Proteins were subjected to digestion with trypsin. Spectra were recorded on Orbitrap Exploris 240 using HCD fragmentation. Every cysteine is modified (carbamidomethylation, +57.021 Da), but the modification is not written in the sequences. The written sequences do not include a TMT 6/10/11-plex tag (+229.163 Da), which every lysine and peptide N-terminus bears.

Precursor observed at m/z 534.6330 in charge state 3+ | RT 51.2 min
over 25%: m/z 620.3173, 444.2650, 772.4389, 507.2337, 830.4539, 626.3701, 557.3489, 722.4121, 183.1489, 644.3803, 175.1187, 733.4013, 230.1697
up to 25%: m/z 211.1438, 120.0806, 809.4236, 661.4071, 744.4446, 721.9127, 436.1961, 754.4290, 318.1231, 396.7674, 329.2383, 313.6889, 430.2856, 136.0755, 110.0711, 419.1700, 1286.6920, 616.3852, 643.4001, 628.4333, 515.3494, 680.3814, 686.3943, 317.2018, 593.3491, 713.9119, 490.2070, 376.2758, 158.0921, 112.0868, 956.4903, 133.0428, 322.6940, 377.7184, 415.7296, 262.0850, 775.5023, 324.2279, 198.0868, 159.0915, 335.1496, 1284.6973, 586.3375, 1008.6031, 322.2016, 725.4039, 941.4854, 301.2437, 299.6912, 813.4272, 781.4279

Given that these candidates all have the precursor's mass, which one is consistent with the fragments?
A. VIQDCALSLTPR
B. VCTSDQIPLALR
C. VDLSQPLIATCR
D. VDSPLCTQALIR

VDLSQPLIATCR, labeled C.

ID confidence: very high, 99%
Ion assignments: {"y1+ +R": 175.1187, "y2+ +C": 335.1496, "y3+ +T": 436.1961, "y4+ +A": 507.2337, "y5+ +I": 620.3173, "y6+ +L": 733.4013, "y7+ +P": 830.4539, "y7++": 415.7296, "b1+ +V": 329.2383, "b2+ +D": 444.2650, "b3+ +L": 557.3489, "b4+ +S": 644.3803, "b5+ +Q": 772.4389, "y1-NH3+": 158.0921, "y2-NH3+": 318.1231, "y3-NH3+": 419.1700, "y4-NH3+": 490.2070, "y7-NH3+": 813.4272, "y8-NH3+": 941.4854, "b4-H2O+": 626.3701, "b5-H2O+": 754.4290, "a1+": 301.2437, "a4+": 616.3852, "a5+": 744.4446, "internal-PL-CO": 183.1489, "internal-PL": 211.1438, "internal-TC": 262.0850, "internal-PLI": 324.2279, "imm(R-NH3)": 112.0868, "imm(C(cam))": 133.0428, "cleaved tag": 230.1697}